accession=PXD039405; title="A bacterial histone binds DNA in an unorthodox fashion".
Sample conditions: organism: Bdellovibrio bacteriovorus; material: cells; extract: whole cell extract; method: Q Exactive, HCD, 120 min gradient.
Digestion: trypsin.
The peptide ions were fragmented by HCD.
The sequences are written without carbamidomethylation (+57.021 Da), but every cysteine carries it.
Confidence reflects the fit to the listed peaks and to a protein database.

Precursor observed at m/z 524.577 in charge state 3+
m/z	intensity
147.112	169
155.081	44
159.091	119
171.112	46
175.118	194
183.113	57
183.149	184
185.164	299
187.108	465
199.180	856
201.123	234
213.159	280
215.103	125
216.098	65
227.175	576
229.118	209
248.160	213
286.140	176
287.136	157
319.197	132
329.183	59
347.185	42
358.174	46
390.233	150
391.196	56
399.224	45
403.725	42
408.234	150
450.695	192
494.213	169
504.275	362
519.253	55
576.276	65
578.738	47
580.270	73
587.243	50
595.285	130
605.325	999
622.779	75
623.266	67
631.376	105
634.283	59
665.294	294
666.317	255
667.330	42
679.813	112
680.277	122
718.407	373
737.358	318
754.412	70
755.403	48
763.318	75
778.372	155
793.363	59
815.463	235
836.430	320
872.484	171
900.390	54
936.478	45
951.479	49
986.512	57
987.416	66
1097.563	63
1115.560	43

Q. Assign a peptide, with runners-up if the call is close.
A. DVLAWSHEDESQR 0.99

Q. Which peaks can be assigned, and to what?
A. 175.12 = y1 +R; 519.25 = y4 +ESQ; 634.28 = y5 +D; 763.32 = y6 +E; 900.39 = y7 +H; 450.70 = y7^2+; 987.42 = y8 +S; 494.21 = y8^2+; 587.24 = y9^2+ +W; 622.78 = y10^2+ +A; 215.10 = b2 +DV; 399.22 = b4 +LA; 578.74 = y9-17^2+; 187.11 = a2; 159.09 = imm(W)
Probable co-eluting peptide: IIVEGANGPITNAATK (3+, m/z 523.63): 147.11 = y1; 227.18 = b2; 248.16 = y2; 319.20 = y3; 390.23 = y4; 504.28 = y5; 605.33 = y6; 718.41 = y7; 754.41 = b8; 815.46 = y8; 872.48 = y9